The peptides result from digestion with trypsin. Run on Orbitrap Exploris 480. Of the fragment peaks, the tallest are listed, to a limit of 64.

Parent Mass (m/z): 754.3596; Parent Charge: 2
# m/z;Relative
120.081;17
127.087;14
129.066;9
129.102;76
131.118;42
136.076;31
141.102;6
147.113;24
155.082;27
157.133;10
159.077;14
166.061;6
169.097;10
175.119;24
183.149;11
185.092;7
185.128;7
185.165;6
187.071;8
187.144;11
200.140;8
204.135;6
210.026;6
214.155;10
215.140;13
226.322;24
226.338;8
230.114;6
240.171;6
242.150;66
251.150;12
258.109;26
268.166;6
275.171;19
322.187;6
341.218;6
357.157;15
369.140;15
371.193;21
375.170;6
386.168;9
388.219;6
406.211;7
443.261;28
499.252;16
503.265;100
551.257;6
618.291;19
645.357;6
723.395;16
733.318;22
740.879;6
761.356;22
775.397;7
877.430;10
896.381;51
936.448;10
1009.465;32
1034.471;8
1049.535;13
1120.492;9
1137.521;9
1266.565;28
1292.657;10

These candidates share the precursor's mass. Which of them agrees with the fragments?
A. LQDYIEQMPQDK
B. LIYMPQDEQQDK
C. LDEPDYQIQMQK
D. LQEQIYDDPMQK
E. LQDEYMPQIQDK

Which one? D, LQEQIYDDPMQK. For the b and y ions, the match counts are 4 for A, 1 for B, 4 for C, 14 for D and 3 for E.

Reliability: very high
What each peak is: 147.113 [y1], 275.171 [y2], 406.211 [y3], 503.265 [y4], 618.291 [y5], 733.318 [y6], 896.381 [y7], 1009.465 [y8], 1137.521 [y9], 1266.565 [y10], 242.150 [b2], 371.193 [b3], 499.252 [b4], 775.397 [b6], 129.102 [y1-H2O], 1120.492 [y9-NH3], 214.155 [a2], 230.114 [int QE-CO], 258.109 [int QE], 357.157 [int PMQ], 386.168 [int QEQ], 136.076 [imm. Y]